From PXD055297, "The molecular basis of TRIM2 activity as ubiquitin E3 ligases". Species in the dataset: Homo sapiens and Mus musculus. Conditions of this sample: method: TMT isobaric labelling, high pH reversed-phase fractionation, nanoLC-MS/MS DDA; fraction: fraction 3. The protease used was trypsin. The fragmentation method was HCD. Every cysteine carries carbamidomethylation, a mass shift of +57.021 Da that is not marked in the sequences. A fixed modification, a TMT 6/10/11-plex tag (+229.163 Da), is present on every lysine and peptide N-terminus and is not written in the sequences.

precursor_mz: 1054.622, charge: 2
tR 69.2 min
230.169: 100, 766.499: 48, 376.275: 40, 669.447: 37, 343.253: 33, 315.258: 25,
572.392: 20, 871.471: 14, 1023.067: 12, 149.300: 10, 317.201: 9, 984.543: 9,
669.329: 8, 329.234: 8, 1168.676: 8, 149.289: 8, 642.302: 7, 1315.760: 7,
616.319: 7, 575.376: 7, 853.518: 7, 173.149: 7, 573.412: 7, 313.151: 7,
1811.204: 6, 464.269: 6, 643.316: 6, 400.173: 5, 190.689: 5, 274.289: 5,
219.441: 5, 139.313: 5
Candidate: LPAGSSELALSSPPPVK (confident)
PTMs: only the fixed ones; Formula: C90[13C]8H164N20[15N]2O28; Intensity explained: 71%; Bonds covered: 9 of 16; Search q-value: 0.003; Protein match: Regulator of G-protein signaling 12 (Rgs12, Q8CGE9); Location: 1222-1238; Species: Mus musculus; Residues whose order the peaks leave open: P2-E7, A9-L10, P15-V16
Assignments:
230.169 → tag ion
313.151 → int PAGS
315.258 → a1
343.253 → b1
376.275 → y1
572.392 → y3
669.447 → y4
766.499 → y5
853.518 → y6
871.471 → b7
984.543 → b8
1168.676 → b10